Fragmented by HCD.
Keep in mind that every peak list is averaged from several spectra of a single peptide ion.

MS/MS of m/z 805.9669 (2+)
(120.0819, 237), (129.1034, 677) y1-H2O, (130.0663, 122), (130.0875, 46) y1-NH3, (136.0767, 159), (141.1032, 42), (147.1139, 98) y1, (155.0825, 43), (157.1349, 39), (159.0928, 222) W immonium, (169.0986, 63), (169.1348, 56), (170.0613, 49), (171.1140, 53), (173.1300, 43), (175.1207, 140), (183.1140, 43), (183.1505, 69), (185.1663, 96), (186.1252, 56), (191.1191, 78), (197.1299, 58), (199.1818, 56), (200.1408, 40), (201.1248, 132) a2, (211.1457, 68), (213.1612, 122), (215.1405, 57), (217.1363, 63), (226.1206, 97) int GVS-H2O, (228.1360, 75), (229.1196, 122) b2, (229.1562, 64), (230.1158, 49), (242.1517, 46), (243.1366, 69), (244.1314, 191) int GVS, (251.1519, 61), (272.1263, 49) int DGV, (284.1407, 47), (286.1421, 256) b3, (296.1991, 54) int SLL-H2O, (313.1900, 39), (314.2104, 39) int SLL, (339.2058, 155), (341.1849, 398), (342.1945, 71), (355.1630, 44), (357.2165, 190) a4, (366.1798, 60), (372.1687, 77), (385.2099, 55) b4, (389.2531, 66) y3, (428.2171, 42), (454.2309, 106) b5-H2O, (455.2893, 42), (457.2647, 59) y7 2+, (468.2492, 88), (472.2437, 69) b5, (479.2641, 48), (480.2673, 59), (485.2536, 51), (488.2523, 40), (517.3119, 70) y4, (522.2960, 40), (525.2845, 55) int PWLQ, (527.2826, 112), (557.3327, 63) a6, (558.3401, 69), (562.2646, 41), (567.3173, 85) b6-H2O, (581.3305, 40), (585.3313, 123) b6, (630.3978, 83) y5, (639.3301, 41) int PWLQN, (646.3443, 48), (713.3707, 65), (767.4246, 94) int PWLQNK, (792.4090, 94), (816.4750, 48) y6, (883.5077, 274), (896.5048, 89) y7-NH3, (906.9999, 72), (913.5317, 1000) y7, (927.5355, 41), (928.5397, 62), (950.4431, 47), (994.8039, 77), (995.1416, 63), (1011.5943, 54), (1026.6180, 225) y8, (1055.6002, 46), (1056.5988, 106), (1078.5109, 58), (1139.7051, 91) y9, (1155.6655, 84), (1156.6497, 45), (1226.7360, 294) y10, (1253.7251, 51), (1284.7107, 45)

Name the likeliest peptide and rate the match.
#1 LDGVSLLPWLQNKK | very strong

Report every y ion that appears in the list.
y1, y3, y4, y5, y6, y7, y8, y9 and y10.